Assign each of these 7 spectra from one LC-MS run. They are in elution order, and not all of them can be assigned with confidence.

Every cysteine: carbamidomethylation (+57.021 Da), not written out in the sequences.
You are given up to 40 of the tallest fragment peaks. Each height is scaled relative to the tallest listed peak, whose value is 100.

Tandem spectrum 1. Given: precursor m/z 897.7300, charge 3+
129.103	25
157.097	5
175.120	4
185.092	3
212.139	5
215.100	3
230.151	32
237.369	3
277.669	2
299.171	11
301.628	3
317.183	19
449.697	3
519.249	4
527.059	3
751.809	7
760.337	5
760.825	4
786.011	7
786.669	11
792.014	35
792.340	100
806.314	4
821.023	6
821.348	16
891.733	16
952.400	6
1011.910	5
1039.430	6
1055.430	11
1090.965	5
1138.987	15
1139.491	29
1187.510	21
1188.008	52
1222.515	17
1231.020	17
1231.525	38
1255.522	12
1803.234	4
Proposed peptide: TKSPPASSAASADQHSQ(deam)SGSSSDNTER [favoured, 80%]; else TKSPPASSAASADQ(deam)HSQSGSSSDNTER [outside chance, 10%]
The doubt is over which residue is modified.
Peak assignments, taking the likeliest candidate: 157.097: int SP-CO | 175.120: y1 | 185.092: int SP | 212.139: b2-H2O | 230.151: b2 | 299.171: b3-H2O | 317.183: b3 | 519.249: y4 | 751.809: y14-H2O++ | 760.825: y14++ | 792.340: y24+++ | 821.348: y25+++ | 891.733: precursor-H2O+++ | 952.400: y9 | 1011.910: y20++ | 1039.430: y10 | 1055.430: y21++ | 1090.965: y22++ | 1139.491: y23++ | 1188.008: y24++ | 1222.515: y25-H2O++ | 1231.525: y25++ | 1255.522: y12

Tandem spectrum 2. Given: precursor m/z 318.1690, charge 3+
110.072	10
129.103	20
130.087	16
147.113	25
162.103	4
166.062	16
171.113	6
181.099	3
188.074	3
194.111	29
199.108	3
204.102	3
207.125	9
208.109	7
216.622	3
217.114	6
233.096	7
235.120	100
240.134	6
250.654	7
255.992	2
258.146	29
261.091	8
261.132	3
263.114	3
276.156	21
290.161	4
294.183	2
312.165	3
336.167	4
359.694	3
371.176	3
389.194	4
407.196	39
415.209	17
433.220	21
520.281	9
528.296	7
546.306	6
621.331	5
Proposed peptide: PHPTLMEK [secure, 99%]
Peak assignments: 110.072: immonium H | 129.103: y1-H2O | 130.087: y1-NH3 | 147.113: y1 | 171.113: int PT-CO | 181.099: int PT-H2O | 199.108: int PT | 204.102: y3++ | 207.125: a2 | 208.109: b4-H2O++ | 217.114: b4++ | 233.096: int ME-CO | 235.120: b2 | 240.134: y6+++ | 258.146: y2-H2O | 261.091: int ME | 276.156: y2 | 312.165: precursor-H2O+++ | 336.167: int HPT | 359.694: y6++ | 407.196: y3 | 415.209: b4-H2O | 433.220: b4 | 520.281: y4 | 528.296: b5-H2O | 546.306: b5 | 621.331: y5

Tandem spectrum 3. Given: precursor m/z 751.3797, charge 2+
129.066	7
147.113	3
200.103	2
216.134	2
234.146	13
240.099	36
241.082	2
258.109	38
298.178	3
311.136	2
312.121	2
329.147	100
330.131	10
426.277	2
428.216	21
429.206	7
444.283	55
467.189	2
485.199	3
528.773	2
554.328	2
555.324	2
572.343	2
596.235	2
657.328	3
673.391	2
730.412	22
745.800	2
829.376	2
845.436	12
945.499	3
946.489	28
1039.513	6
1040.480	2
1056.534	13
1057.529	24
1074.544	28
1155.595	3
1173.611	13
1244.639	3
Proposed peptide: (carb)-SQAVQTNGTQPLSK [probable, 90%]
Peak assignments: 147.113: y1 | 216.134: y2-H2O | 234.146: y2 | 298.178: int PLS | 426.277: y4-H2O | 429.206: b4 | 444.283: y4 | 528.773: y10-NH3++ | 554.328: y5-H2O | 572.343: y5 | 673.391: y6 | 730.412: y7 | 829.376: b8 | 945.499: y9 | 1040.480: b10-H2O | 1056.534: y10-NH3 | 1155.595: y11-NH3

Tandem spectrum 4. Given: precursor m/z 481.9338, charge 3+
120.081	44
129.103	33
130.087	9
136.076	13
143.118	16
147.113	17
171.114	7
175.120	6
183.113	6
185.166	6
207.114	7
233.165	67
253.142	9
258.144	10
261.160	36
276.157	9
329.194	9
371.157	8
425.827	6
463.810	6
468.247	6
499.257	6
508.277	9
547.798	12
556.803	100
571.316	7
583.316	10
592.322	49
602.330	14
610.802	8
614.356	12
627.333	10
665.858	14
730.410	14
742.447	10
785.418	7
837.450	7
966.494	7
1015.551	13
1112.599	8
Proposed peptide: LFAPGTDKGPALEK [secure, 99%]
Peak assignments: 120.081: immonium F | 129.103: y1-H2O | 130.087: y1-NH3 | 147.113: y1 | 233.165: a2 | 258.144: y2-H2O | 261.160: b2 | 276.157: y2 | 371.157: int PGTD | 508.277: y10++ | 547.798: y11-H2O++ | 556.803: y11++ | 583.316: y12-H2O++ | 592.322: y12++ | 614.356: y6 | 665.858: y13++ | 742.447: y7 | 966.494: b10-H2O | 1015.551: y10 | 1112.599: y11

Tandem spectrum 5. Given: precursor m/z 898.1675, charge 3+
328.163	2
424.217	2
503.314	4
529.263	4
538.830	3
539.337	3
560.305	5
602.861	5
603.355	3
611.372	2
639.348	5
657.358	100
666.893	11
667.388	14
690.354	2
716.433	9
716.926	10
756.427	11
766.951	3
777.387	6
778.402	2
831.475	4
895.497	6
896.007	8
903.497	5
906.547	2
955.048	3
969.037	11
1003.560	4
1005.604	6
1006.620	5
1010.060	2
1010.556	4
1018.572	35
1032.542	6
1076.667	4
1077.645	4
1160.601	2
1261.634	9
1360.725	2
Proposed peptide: KPRPVSQLVAQQVTQQ(deam)FVPPTQSK [favoured, 65%]; else KPRPVSQLVAQQVTQ(deam)QFVPPTQSK [outside chance, 30%]
The doubt is over which residue is modified.
Peak assignments, taking the likeliest candidate: 328.163: int AQQ | 424.217: int PPTQ | 503.314: b9++ | 538.830: b10++ | 539.337: b10++ isotope | 560.305: y5 | 602.861: b11++ | 639.348: y6-H2O | 657.358: y6 | 666.893: b12++ | 667.388: b12++ isotope | 716.433: b13++ | 756.427: y7 | 766.951: b14++ | 895.497: b16++ | 896.007: b16++ isotope | 903.497: y8 | 906.547: b8 | 969.037: b17++ | 1005.604: b9 | 1010.060: b18-NH3++ | 1010.556: b18-NH3++ isotope | 1018.572: b18++ | 1032.542: y9 | 1076.667: b10 | 1160.601: y10 | 1261.634: y11 | 1360.725: y12

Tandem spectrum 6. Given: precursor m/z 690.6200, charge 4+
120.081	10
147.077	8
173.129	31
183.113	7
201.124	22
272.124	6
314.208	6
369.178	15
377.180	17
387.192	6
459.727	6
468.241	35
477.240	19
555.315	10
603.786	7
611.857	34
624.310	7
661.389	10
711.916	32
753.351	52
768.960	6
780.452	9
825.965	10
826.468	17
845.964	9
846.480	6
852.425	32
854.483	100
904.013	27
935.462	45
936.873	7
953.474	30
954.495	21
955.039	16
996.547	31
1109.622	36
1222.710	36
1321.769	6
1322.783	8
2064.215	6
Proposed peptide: SSAQHLEVTVGDLTVIITDFKEKTK [probable, 90%]
Peak assignments: 120.081: immonium F | 147.077: a2 | 173.129: int VT-CO | 183.113: int VT-H2O | 201.124: int VT | 272.124: int VGD | 314.208: int LTV | 377.180: b7++ | 468.241: b9-H2O++ | 477.240: b9++ | 555.315: y9++ | 603.786: b12-H2O++ | 611.857: y10++ | 624.310: b6 | 661.389: y11++ | 711.916: y12++ | 753.351: b7 | 780.452: y6 | 825.965: y14++ | 826.468: y14++ isotope | 845.964: y15-NH3++ | 852.425: b8 | 854.483: y15++ | 904.013: y16++ | 935.462: b9-H2O | 953.474: b9 | 996.547: y8 | 1109.622: y9 | 1222.710: y10 | 1321.769: y11 | 1322.783: y11 isotope

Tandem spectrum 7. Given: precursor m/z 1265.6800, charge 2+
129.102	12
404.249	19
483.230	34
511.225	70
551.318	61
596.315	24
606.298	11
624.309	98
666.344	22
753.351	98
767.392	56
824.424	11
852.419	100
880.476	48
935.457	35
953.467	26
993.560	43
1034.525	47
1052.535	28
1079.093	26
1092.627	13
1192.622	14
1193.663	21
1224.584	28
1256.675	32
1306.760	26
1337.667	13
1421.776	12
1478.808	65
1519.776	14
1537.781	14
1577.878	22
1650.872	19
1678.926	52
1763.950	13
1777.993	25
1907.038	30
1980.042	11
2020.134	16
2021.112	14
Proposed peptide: SSAQHLEVTVGDLTVIITDFKEK [secure, 99%]
Peak assignments: 129.102: y1-H2O | 404.249: y3 | 483.230: a5 | 511.225: b5 | 551.318: y4 | 596.315: a6 | 606.298: b6-H2O | 624.309: b6 | 666.344: y5 | 753.351: b7 | 767.392: y6 | 824.424: a8 | 852.419: b8 | 880.476: y7 | 935.457: b9-H2O | 953.467: b9 | 993.560: y8 | 1034.525: b10-H2O | 1052.535: b10 | 1079.093: y19++ | 1092.627: y9 | 1192.622: b22++ | 1224.584: b12 | 1256.675: precursor-H2O++ | 1306.760: y11 | 1337.667: b13 | 1421.776: y12 | 1478.808: y13 | 1519.776: b15-H2O | 1537.781: b15 | 1577.878: y14 | 1650.872: b16 | 1678.926: y15 | 1763.950: b17 | 1777.993: y16 | 1907.038: y17 | 1980.042: b19 | 2020.134: y18

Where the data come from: The sample was obtained from Homo sapiens. Cleavage enzyme: trypsin. The fragmentation method was HCD.